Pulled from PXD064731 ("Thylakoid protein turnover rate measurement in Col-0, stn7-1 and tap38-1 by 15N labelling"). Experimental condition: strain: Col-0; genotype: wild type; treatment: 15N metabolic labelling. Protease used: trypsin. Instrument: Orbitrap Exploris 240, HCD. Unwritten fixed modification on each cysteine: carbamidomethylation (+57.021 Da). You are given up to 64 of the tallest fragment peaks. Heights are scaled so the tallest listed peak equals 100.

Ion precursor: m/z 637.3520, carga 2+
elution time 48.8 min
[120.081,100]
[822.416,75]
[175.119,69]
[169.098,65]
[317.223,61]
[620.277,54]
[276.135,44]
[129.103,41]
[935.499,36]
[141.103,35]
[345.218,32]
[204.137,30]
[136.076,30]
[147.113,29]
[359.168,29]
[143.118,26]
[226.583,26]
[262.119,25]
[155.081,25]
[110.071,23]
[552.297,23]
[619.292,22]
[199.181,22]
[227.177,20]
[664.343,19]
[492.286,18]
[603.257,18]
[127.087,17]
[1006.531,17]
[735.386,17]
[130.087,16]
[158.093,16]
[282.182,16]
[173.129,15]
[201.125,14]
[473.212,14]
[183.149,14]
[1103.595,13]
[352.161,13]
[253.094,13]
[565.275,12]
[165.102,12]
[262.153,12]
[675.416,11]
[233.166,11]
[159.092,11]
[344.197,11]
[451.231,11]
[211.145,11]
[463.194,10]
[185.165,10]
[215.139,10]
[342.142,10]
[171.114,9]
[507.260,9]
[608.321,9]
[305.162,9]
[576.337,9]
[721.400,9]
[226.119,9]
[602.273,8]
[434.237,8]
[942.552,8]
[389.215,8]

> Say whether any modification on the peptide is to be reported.
No, none.

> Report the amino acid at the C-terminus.
R, that is, arginine.

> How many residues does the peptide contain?
A total of 13 residues.

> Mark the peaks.
a2 (143.118) | y1-NH3 (158.093) | b2 (171.114) | y1 (175.119) | IPA internal (282.182) | y4 (434.237) | y11^2 (552.297) | y5 (565.275) | y6 (664.343) | y7 (735.386) | y8 (822.416) | y9 (935.499) | y10 (1006.531) | y11 (1103.595)

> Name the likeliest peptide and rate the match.
* GIPAISAVMGTTR: 0.99

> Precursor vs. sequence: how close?
Theory gives m/z 637.3503; the error is then +2.7 ppm.

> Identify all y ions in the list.
y1, y4, y5, y6, y7, y8, y9, y10 and y11.

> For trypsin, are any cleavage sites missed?
Zero missed sites.

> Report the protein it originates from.
Probable methyltransferase PMT26 (At5g64030, Q8L7V3), residues 467 to 479 (not unique: other genes encoding it, 4).